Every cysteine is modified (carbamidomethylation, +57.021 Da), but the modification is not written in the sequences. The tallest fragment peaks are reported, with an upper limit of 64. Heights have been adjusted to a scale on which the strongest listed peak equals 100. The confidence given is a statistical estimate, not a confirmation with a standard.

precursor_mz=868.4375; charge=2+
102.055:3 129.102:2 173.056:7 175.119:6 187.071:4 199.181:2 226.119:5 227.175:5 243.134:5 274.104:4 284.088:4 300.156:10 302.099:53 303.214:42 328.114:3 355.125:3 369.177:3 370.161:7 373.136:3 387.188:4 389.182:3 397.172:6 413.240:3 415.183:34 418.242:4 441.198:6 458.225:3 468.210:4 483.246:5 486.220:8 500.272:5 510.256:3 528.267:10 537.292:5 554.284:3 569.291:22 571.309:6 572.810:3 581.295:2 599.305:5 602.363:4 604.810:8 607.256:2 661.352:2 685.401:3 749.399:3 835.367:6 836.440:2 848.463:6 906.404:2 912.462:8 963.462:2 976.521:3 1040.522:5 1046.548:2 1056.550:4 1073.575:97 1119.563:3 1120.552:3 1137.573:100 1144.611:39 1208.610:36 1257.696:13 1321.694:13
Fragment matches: 102.055 is Imm-E; 173.056 is b2; 175.119 is y1; 187.071 is internal GE; 199.181 is internal LL-CO; 226.119 is internal PQ; 227.175 is internal LL; 243.134 is internal EL; 274.104 is a3; 284.088 is b3-H2O; 300.156 is internal GEL; 302.099 is b3; 303.214 is y2; 387.188 is a4; 389.182 is internal PQY; 397.172 is b4-H2O; 413.240 is internal GELL; 415.183 is b4; 418.242 is y3; 500.272 is a5; 510.256 is b5-H2O; 528.267 is b5; 537.292 is y9-CH4SO++; 569.291 is y9++; 571.309 is a6; 572.810 is y10-CH4SO++; 581.295 is b6-H2O; 599.305 is b6; 602.363 is y5; 604.810 is y10++; 607.256 is internal PQYM(ox)A; 661.352 is y11++; 685.401 is y6-CH4SO; 749.399 is y6; 836.440 is precursor-CH4SO++; 848.463 is y7-CH4SO; 912.462 is y7; 976.521 is y8-CH4SO; 1040.522 is y8; 1073.575 is y9-CH4SO; 1119.563 is y9-H2O; 1120.552 is y9-NH3; 1137.573 is y9; 1144.611 is y10-CH4SO; 1208.610 is y10; 1257.696 is y11-CH4SO; 1321.694 is y11
Shortlist:
* DGELLAPQYM(ox)AIDKR [99%]
Precursor mass error: -0.4 ppm
Bonds covered: 12 of 14
Precursor neutral mass: 1734.860 Da
Order taken from the database: D1-G2, A11-I12

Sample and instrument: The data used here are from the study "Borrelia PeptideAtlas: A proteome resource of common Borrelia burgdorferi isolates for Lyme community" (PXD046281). Species: Borreliella burgdorferi. Recorded for this sample: run type: fraction series; strain: B31-5A4; extract: total proteome, high pH reversed-phase fractionation; fraction: fraction 1.